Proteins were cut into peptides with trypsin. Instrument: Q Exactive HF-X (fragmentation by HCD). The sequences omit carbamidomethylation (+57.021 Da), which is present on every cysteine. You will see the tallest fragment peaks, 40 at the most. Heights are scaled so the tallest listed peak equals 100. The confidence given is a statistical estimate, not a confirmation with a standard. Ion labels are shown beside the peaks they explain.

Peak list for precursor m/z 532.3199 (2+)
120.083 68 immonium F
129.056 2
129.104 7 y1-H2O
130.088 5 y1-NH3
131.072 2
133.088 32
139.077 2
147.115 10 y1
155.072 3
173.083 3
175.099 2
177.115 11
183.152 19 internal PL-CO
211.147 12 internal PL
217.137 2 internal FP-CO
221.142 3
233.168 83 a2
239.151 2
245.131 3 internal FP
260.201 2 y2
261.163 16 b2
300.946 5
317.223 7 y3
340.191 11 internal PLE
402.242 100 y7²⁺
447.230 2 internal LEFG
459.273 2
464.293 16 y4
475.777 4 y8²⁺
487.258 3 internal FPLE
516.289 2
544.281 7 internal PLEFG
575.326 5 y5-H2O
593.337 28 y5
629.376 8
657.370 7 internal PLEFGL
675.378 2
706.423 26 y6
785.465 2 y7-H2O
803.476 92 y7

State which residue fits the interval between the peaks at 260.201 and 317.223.
Observed difference: 57.022. Matching residue: glycine (G). Residue mass: 57.021.

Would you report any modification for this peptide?
The answer is no.

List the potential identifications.
LFPLEFGLK
Est. probability: 0.99

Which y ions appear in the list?
y1, y2, y3, y4, y5, y6, y7 and y8.

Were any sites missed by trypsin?
It has none.